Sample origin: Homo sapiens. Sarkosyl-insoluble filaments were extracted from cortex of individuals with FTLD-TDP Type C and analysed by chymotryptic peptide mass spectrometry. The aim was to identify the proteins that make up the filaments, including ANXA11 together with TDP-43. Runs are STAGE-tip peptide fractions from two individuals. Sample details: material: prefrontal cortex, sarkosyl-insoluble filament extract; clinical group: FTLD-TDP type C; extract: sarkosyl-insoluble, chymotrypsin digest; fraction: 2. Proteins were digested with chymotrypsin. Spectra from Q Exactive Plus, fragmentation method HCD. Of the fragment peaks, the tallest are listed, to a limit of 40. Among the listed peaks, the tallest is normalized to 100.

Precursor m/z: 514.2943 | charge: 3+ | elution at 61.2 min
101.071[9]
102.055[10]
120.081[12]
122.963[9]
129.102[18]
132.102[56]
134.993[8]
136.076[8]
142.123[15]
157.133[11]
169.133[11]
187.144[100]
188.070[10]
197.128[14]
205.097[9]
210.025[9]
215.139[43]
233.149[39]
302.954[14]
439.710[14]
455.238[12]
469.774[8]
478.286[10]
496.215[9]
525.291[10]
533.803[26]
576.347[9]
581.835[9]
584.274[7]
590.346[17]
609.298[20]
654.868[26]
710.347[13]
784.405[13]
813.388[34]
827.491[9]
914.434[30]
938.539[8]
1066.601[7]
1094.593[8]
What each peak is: 132.102 y1 +L | 233.149 y2 +T | 215.139 b2 +TL | 938.539 b8 | 469.774 b8²⁺ | 1066.601 b9 +Q | 533.803 b9²⁺ | 590.346 b10²⁺ +L | 654.868 b11²⁺ +E | 197.128 b2-H2O | 525.291 b9-NH3²⁺ | 581.835 b10-NH3²⁺ | 187.144 a2 | 101.071 Q immonium | 102.055 E immonium
Candidates, best first:
  TLKNREPVQLETL (99%)
Modified residues: none
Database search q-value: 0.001
Protein: Small nuclear ribonucleoprotein Sm D1 (SNRPD1, P62314)
Protein positions: 46-58
Measured neutral mass: 1539.861 Da
Residues the ladder does not order: T1-L2, K3-V8